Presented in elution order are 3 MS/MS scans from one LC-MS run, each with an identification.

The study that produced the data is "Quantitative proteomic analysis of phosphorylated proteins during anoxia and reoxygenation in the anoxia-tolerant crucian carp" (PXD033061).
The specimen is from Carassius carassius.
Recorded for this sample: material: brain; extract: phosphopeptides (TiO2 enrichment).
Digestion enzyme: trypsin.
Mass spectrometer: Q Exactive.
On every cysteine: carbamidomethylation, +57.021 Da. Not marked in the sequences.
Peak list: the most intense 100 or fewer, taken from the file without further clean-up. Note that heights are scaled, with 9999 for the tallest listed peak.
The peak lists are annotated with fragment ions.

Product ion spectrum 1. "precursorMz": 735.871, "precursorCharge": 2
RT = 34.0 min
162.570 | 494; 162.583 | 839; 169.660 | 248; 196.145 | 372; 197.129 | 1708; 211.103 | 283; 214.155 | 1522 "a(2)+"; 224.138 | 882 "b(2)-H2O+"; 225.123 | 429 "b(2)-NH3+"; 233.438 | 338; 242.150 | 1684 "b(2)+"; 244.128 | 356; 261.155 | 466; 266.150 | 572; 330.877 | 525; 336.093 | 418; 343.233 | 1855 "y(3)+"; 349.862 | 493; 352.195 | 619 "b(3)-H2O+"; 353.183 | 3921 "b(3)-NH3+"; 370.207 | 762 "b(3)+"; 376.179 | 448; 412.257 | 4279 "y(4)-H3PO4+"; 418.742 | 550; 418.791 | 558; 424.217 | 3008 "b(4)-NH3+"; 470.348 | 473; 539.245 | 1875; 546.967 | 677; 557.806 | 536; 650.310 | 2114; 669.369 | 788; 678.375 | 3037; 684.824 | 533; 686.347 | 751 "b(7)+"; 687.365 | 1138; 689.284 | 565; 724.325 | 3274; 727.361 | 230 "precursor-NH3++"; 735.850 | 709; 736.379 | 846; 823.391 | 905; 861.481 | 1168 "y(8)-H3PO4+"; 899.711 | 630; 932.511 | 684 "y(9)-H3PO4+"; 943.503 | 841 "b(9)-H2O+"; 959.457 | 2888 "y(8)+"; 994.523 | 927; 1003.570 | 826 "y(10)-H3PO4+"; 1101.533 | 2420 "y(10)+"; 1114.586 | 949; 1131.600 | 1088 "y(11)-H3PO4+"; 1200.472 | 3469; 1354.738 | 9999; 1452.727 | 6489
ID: QLQAASSFKS(+79.97)PVK (0.98)

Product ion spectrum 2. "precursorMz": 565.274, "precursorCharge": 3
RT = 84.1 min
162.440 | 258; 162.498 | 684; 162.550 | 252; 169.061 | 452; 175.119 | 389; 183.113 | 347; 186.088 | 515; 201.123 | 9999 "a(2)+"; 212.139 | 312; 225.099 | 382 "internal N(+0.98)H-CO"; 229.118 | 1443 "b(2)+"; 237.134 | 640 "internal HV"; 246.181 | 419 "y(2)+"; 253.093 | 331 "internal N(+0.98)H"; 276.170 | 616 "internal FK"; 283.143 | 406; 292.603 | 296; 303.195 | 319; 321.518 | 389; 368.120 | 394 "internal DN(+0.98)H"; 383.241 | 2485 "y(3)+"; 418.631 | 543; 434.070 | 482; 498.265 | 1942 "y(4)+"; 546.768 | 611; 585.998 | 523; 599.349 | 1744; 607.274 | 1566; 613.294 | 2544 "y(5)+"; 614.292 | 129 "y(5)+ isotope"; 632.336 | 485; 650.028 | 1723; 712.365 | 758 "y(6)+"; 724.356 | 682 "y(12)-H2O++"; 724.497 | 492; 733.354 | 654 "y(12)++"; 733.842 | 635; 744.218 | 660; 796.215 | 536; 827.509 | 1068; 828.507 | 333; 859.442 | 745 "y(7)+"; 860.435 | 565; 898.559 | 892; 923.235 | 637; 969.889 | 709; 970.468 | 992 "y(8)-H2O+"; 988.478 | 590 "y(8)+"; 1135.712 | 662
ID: DLDSFKEFVDN(+0.98)HVK (0.99)

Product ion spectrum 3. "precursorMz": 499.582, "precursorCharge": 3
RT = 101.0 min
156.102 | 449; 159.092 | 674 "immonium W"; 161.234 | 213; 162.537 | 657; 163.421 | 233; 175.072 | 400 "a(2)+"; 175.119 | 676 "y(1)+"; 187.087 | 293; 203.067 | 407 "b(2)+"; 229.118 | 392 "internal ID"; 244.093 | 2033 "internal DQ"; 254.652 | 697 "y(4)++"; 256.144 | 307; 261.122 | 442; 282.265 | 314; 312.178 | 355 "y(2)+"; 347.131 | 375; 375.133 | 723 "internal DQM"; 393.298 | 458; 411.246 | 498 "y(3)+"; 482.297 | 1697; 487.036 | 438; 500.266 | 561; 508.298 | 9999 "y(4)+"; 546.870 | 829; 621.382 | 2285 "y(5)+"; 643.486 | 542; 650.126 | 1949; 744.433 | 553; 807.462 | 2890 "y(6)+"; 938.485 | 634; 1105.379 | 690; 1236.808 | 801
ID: DSIDQMWLPVHR (0.99)